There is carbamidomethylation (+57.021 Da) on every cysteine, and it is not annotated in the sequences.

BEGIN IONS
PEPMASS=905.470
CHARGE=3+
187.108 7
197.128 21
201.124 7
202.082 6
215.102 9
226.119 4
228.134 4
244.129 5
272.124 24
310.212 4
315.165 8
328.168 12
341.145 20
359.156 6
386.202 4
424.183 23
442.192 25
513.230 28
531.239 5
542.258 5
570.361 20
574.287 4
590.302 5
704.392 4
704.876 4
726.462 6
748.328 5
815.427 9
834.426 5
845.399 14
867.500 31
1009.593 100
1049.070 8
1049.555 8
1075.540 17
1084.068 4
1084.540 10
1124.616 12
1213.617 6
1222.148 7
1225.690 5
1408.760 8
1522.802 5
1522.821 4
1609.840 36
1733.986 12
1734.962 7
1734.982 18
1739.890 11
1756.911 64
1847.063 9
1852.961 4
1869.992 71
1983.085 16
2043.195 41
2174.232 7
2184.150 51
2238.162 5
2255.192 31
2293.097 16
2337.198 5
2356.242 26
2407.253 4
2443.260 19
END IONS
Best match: (carb)-DISTASNIIFSNGNLDPWRPGGVLK (moderate)
Neutral mass: 2713.388 Da
Peaks accounted for: [(1009.59, "y9"), (1869.99, "y17"), (1756.91, "y16"), (2184.15, "y20"), (1609.84, "y15"), (2255.19, "y21"), (513.23, "b5-H2O"), (2356.24, "y22"), (442.19, "b4-H2O"), (272.12, "b2"), (570.36, "y6"), (341.15, "b3-H2O"), (2443.26, "y23"), (1983.09, "y18"), (845.40, "b8"), (1124.62, "y10"), (1739.89, "y16-NH3"), (1049.07, "y19²⁺"), (315.17, "SNI internal"), (1408.76, "y13"), (201.12, "IS internal"), (1222.15, "y23²⁺"), (359.16, "b3"), (1213.62, "y23-NH3²⁺"), (202.08, "SN internal"), (726.46, "y7"), (244.13, "a2"), (531.24, "b5"), (2238.16, "y21-NH3"), (1084.07, "y20-NH3²⁺"), (386.20, "ASNI internal"), (1522.82, "y14"), (1852.96, "y17-NH3"), (228.13, "NI internal")]

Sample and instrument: The sample material stems from Nematostella vectensis. Digestion protease: trypsin. Instrument = Q Exactive. These are deconvoluted peaks, so an ion of higher charge, the precursor included, can appear at its 1+ m/z.